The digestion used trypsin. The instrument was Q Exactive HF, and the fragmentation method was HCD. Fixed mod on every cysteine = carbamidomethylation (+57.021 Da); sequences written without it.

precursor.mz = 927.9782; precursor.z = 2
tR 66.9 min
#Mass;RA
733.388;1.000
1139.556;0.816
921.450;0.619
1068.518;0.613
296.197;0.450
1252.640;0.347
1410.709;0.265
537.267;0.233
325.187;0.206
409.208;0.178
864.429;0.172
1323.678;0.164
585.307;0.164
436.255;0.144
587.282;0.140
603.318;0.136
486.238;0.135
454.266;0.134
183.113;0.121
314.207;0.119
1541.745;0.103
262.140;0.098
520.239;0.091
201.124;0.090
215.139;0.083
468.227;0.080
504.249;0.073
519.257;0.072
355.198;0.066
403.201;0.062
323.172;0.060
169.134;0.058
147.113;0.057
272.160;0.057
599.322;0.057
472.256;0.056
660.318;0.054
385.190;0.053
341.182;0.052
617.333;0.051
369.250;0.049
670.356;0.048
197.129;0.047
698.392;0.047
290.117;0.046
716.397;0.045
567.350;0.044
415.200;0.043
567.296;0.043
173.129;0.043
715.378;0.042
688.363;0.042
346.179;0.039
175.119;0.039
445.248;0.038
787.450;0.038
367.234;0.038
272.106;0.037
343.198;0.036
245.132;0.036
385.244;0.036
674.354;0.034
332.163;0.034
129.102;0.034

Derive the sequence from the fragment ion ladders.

The precursor ion at m/z 927.9782 carries charge 2+, so its neutral mass is 1853.942 Da.

y ions: C-terminus first, starting mass water plus a proton (19.018):
y1 147.113: +128.095 = K
y2 262.140: +115.027 = D
y3 409.208: +147.068 = F
y4 537.267: +128.059 = Q
y6 733.388: +196.121 = a gap, perhaps P + V
y7 864.429: +131.041 = M
y8 921.450: +57.021 = G
y9 1068.518: +147.068 = F
y10 1139.556: +71.038 = A
y11 1252.640: +113.084 = L/I
y12 1323.678: +71.038 = A
y13 1410.709: +87.031 = S
y14 1541.745: +131.036 = M
Last y ion to MH+: 313.20 = a gap that this step does not resolve

The b ladder begins at 1.007 (a proton) and is read from the N-terminus:
b2 201.124: +200.117 = a gap, perhaps L/I + S, or T + V
b3 314.207: +113.083 = L/I
b4 445.248: +131.041 = M
b6 603.318: +158.070 = a gap, perhaps A + S, or G + T
b7 716.397: +113.079 = L/I

What the steps support is [200.117 Da]LMSALAFGM[196.121 Da]QFDK; they leave the rest open. Mass does not tell L from I, so L stands for either.

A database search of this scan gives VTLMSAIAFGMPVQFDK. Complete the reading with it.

200.117 Da is VT, whose residues add up to 200.116.
196.121 Da is PV, whose residues add up to 196.121.
The whole peptide comes to 1853.942 Da, against 1853.942 measured.

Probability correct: 0.99
Peak assignments: 733.388 = y6; 1139.556 = y10; 921.450 = y8; 1068.518 = y9; 296.197 = b3-H2O; 1252.640 = y11; 1410.709 = y13; 537.267 = y4; 325.187 = int PVQ; 409.208 = y3; 864.429 = y7; 1323.678 = y12; 585.307 = b6-H2O; 587.282 = int PVQFD; 603.318 = b6; 183.113 = b2-H2O; 314.207 = b3; 1541.745 = y14; 262.140 = y2; 520.239 = y4-NH3; 201.124 = b2; 215.139 = int TL; 519.257 = y4-H2O; 403.201 = int LMSA; 169.134 = int PV-CO; 147.113 = y1; 272.160 = int SAI; 472.256 = int PVQF; 385.190 = int GMPV; 197.129 = int PV; 698.392 = b7-H2O; 290.117 = int MSA; 716.397 = b7; 173.129 = a2; 715.378 = y6-H2O; 346.179 = int TLM; 445.248 = b4; 272.106 = int MSA-H2O; 343.198 = int SAIA; 245.132 = int LM; 332.163 = int LMS; 129.102 = y1-H2O